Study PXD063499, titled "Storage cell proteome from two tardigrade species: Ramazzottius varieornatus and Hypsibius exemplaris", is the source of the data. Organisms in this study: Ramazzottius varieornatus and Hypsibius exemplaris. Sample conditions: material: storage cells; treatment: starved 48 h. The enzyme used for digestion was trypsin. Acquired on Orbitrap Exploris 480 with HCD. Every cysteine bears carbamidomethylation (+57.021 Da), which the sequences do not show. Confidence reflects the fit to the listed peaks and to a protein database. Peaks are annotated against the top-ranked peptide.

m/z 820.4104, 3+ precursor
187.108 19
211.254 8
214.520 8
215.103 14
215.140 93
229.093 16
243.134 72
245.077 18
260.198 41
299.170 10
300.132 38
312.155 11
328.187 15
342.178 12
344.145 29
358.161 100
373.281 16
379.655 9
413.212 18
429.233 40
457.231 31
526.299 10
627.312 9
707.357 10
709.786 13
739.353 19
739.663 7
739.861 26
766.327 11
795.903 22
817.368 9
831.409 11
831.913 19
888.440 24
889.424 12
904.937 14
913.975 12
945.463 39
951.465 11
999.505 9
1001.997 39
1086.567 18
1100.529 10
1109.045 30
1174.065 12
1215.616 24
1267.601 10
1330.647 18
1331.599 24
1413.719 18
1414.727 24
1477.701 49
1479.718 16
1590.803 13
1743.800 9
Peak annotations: 187.108 int(DV-CO), 215.103 int(DV), 215.140 a2, 229.093 int(NN), 243.134 b2, 245.077 int(ED), 260.198 y2, 299.170 int(NAI), 300.132 int(NNA), 328.187 int(DVL), 342.178 int(LNN), 344.145 int(EDV), 358.161 b3, 373.281 y3, 429.233 a4, 457.231 b4, 707.357 y12-CH4SO^2, 739.353 y12^2, 739.861 y12^2 iso1, 795.903 y13^2, 831.409 y14^2, 831.913 y14^2 iso1, 888.440 y15^2, 945.463 y16^2, 1001.997 y17^2, 1086.567 y9, 1100.529 b19^2, 1109.045 y19^2, 1215.616 y10, 1330.647 y11, 1477.701 y12, 1590.803 y13
Ranked matches:
#1 IEDVLNNAIFDESHDQM[+15.9949]VIIK - confident
Modified residues: oxidation on M17; Elemental formula: C107H171N27O37S; Theoretical neutral mass: 2458.2050 Da; Mass error: +1.8 ppm; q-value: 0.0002; Source protein: GTP cyclohydrolase 1 (RvY_06092-1, A0A1D1V2V3); Protein positions: 114-134; Observed mass: 2458.209 Da; Order taken from the database: I1-E2, S13-V18, I20-K21